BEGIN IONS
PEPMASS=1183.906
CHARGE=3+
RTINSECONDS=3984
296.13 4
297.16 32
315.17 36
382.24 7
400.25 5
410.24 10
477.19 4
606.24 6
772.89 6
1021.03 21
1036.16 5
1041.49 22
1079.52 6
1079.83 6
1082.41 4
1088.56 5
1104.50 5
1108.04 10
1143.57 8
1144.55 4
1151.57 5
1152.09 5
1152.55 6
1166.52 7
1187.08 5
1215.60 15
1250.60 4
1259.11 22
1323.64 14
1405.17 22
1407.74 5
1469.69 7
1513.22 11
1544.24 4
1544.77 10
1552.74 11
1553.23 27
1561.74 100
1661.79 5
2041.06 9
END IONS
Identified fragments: {"y10": 1088.56, "y12 +YR": 1407.74, "y13 +H": 1544.77, "y13^2": 772.89, "y18": 2041.06, "y18^2": 1021.03, "y19^2 +C(pam)": 1108.04, "y20^2 +A": 1143.57, "y21^2 +S": 1187.08, "y22^2 +G": 1215.60, "y23^2 +S": 1259.11, "y24^2 +E": 1323.64, "y25^2 +Y": 1405.17, "y26^2 +E": 1469.69, "y27^2 +S": 1513.22, "y28^2 +P": 1561.74, "y30^2 +SL": 1661.79, "b3 +LNS": 315.17, "y23-NH3^2": 1250.60, "y28-H2O^2": 1552.74, "y28-NH3^2": 1553.23, "b3-H2O": 297.16, "b4-H2O": 410.24, "internal PSEYE": 606.24}
ID: LNSLPSEYESGSAC(pam)PAQTVHYRPINLSSSENK
Conf.: 99%
Elemental formula: C151H237N43O54S
Bonds covered: 16 of 31
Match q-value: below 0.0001
From protein: Pleckstrin homology domain-containing family A member 5 (PLEKHA5, Q9HAU0)
Species: Homo sapiens
Observed mass: 3548.696 Da

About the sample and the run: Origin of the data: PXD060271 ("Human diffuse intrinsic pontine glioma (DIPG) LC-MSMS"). Sample organism: Homo sapiens. Protein digestion was performed with trypsin. Acquisition: HCD on Q Exactive HF.